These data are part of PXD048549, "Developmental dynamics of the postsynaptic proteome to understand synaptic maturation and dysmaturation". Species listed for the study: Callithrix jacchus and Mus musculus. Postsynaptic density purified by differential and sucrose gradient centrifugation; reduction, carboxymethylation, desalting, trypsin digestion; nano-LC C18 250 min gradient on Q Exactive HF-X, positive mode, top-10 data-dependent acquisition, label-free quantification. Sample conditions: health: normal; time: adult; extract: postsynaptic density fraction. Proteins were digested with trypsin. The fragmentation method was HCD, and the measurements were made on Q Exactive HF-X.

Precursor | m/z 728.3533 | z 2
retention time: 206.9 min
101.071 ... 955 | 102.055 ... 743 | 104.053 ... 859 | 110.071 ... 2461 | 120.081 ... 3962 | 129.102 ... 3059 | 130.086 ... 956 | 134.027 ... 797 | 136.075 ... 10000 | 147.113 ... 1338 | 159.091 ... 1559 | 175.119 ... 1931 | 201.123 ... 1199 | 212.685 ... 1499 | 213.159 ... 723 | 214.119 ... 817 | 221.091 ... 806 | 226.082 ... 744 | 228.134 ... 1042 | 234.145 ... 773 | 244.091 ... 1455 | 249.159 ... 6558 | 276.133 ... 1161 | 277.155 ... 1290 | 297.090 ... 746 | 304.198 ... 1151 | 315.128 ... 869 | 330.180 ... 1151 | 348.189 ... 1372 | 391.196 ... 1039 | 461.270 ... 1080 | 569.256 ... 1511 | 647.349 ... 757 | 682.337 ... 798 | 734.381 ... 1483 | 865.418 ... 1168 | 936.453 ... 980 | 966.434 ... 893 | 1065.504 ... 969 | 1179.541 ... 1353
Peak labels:
y1	147.113
y2	234.145
y3	348.189
y4	461.270
y5	647.349
y6	734.381
y7	865.418
y8	936.453
y9	1065.504
y10	1179.541
b2	277.155
b3	391.196
y1-H2O	129.102
y1-NH3	130.086
y3-H2O	330.180
a2	249.159
NE-H2O internal	226.082
IN internal	228.134
NE internal	244.091
NEA internal	315.128
immonium E	102.055
immonium M	104.053
immonium Y	136.075
immonium W	159.091
Rank 1: YINEAMSWLNSK - 0.99
Modified residues: none
Chemical formula: C65H98N16O20S
Calculated monoisotopic mass: 1454.6864 Da
Precursor error: +3.9 ppm
Cleavages seen: 10 of 11
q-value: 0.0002
Source protein: Heat shock 70 kDa protein 4L (HSPA4L, A0A8I3WMV3)
Protein positions: 837-848
Measured neutral mass: 1454.692 Da